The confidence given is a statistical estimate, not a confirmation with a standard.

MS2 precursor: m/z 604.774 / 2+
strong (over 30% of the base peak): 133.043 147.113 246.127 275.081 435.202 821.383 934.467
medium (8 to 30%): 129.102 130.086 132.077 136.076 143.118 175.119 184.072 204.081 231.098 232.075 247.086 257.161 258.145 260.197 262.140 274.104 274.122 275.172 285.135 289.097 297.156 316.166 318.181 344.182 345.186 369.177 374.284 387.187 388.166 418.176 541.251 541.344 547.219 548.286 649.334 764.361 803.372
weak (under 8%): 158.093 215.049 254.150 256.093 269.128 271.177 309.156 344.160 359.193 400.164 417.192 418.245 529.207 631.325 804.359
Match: [Carbamyl]-AC[Carbamidomethyl]IGDTLC[Carbamidomethyl]QK - very high
Share of listed intensity explained: 67% | Bonds covered: 8 of 9 | From protein: Ubiquitin-like modifier-activating enzyme 6 (UBA6, A0AVT1) | Position in protein: 448-457 | Order not shown by the fragments: A1-C2
Marked peaks: 821.383 y7 | 275.081 b2 | 435.202 y3 | 133.043 imm C(cam) | 246.127 int(C[Carbamidomethyl]I-CO) | 934.467 y8 | 147.113 y1 | 649.334 y5 | 129.102 y1-H2O | 316.166 y5-H2O²⁺ | 258.145 y2-NH3 | 274.104 int(GDT) | 548.286 y4 | 289.097 int(C[Carbamidomethyl]Q) | 387.187 int(IGDT) | 130.086 y1-NH3 | 764.361 y6 | 275.172 y2 | 803.372 y7-H2O | 247.086 a2 | 274.122 int(C[Carbamidomethyl]I) | 418.176 y3-NH3 | 257.161 y2-H2O | 388.166 b3 | 804.359 y7-NH3 | 417.192 y3-H2O | 256.093 int(GDT-H2O) | 631.325 y5-H2O

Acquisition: The specimen is from Homo sapiens. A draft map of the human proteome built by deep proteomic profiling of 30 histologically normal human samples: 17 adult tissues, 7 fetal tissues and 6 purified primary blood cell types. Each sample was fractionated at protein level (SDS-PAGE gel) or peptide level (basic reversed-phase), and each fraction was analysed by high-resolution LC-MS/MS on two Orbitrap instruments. Sample details: clinical group: histologically normal; time: adult; material: CD4+ T cells; extract: basic reversed-phase peptide fractionation; method: basic reversed-phase fractionation, LTQ Orbitrap Elite; fraction: 18. Proteins were cut into peptides with trypsin. Fragmentation type: HCD.